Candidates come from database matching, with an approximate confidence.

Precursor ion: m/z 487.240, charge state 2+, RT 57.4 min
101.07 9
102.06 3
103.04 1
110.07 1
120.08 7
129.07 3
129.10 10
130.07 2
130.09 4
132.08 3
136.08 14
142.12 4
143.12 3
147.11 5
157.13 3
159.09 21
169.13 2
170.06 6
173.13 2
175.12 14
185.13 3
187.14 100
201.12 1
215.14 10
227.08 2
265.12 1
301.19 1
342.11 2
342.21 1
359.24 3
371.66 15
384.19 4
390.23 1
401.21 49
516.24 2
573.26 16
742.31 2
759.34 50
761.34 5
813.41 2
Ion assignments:
mz,ion
187.14,a2
759.34,y6
401.21,b3
159.09,W immonium
573.26,b5
371.66,y6-NH3^2
175.12,y1
215.14,b2
384.19,y3-NH3
102.06,E immonium
516.24,y4
742.31,y6-NH3
Match: TIWGDPER (99%)
Mods: none | Calculated mass: 972.4665 Da | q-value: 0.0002 | Stretches of unproven order: T1-I2, P6-E7

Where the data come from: Protease used: trypsin. Fragmentation was carried out by HCD, with Q Exactive HF as the instrument.